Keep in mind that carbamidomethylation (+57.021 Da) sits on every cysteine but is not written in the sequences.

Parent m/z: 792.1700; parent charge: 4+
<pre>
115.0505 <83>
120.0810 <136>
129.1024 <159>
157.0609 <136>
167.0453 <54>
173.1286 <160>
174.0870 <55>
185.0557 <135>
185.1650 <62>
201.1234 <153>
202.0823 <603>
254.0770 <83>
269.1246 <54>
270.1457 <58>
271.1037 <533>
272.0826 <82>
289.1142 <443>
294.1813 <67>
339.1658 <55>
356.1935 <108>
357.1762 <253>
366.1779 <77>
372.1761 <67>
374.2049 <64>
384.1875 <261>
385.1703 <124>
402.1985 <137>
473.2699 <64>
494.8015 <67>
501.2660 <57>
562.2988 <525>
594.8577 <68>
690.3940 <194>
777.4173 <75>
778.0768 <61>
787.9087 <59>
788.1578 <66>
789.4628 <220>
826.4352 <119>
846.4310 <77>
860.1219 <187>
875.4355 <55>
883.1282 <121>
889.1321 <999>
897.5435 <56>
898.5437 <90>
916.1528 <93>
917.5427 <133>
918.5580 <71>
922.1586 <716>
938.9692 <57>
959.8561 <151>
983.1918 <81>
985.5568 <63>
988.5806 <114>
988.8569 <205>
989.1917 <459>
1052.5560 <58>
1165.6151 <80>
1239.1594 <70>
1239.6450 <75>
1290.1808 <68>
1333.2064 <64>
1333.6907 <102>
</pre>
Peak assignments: 294.1813: y2 +FK; 562.2988: y5 +PGN; 690.3940: y6 +K; 789.4628: y7 +V; 494.8015: y9++ +AK; 594.8577: y11++ +SL; 1165.6151: y20++; 777.4173: y20+++; 1239.1594: y21++ +F; 826.4352: y21+++; 860.1219: y22+++ +T; 1333.2064: y23++ +S; 889.1321: y23+++; 922.1586: y24+++ +V; 959.8561: y25+++ +L; 988.8569: y26+++ +S; 202.0823: b2 +SN; 289.1142: b3 +S; 402.1985: b4 +L; 501.2660: b5 +V; 129.1024: y1-H2O; 185.0557: b2-NH3; 271.1037: b3-H2O; 384.1875: b4-H2O; 385.1703: b4-NH3; 174.0870: a2; 374.2049: a4; 473.2699: a5; 787.9087: parent-NH3++++; 173.1286: internal SL-CO; 201.1234: internal SL; 269.1246: internal PGN; 120.0810: imm. F; 788.1578: parent-NH3++++ iso1; 989.1917: y26+++ iso1
Candidate sequences:
1. SNSLVSTFTMEKRGFYESLAKVKPGNFK, probability 0.99
Modifications: none
Bonds covered: 13 of 27
Organism: Homo sapiens
Observed mass: 3164.651 Da
Order not shown by the fragments: S1-N2, T9-E17, S18-L19, A20-K21, P24-N26, F27-K28

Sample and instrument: Sample origin: Homo sapiens. The proteins had been digested by trypsin. Fragmentation type: HCD.